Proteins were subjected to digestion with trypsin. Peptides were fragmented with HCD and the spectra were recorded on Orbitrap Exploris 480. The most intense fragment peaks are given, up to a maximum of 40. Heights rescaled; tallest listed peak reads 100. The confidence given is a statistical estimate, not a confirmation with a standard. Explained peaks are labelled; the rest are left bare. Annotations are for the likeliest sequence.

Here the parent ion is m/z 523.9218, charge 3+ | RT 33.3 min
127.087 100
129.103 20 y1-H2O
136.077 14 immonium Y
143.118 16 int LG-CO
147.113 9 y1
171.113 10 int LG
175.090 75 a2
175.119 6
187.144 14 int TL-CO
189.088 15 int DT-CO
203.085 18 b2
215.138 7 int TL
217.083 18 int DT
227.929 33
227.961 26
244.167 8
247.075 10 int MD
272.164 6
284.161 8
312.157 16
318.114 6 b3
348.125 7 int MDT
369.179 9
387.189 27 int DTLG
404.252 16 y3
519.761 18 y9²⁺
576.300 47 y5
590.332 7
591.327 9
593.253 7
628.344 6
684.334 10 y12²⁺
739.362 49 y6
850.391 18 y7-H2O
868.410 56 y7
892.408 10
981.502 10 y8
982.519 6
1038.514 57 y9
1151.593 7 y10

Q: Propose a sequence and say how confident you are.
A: AMDTLGIEYGDKEK
P(correct): 99%

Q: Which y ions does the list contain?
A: y1, y3, y5, y6, y7, y8, y9, y10 and y12.